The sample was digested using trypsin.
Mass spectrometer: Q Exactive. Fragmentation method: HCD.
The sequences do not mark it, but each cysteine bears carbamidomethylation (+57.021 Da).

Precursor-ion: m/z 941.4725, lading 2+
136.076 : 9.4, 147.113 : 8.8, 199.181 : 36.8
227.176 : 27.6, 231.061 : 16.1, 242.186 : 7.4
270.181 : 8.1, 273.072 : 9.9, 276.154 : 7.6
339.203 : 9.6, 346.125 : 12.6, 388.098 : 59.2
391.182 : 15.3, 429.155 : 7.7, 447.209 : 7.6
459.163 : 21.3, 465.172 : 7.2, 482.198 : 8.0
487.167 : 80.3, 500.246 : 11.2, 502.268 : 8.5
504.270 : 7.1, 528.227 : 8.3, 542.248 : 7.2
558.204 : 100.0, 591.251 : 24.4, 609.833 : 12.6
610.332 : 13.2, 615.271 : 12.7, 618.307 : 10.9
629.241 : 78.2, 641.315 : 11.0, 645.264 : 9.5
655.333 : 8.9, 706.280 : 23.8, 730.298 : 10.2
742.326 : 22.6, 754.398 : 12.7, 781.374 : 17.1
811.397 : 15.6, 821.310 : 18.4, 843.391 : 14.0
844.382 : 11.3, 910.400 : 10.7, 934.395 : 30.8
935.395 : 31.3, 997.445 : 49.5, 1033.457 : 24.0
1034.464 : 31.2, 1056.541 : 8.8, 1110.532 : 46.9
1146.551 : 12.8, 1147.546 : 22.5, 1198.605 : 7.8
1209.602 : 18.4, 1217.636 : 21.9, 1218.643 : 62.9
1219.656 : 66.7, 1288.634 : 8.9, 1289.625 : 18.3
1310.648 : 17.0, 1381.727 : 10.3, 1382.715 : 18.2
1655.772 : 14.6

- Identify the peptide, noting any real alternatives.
  ILTDETVLSEYNIDEK, probability 99%

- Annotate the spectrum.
  y_8 at 997.445 | y_9 at 1110.532 | a_2 at 199.181 | b_2 at 227.176 | y_10 at 1209.602 | y_6 at 781.374 | y_11 at 1310.648 | y_3 at 391.182 | y_14 at 1655.772 | b_7-H2O at 754.398 | internal-TDE at 346.125 | y_5 at 618.307 | imm(Y) at 136.076 | b_6-H2O at 655.333 | y_1 at 147.113 | y_2 at 276.154 | y_4 at 504.270

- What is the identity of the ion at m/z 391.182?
  Identity of m/z 391.182: y_3 - the last 3 residues (DEK), charge 1+.

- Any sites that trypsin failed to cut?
  The peptide contains none.

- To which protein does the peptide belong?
  UV excision repair protein RAD23 (PSYICH_LOCUS12371, A0A9P0D8S6), residues 51 to 66.

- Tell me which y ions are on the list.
  y1, y2, y3, y4, y5, y6, y8, y9, y10, y11 and y14.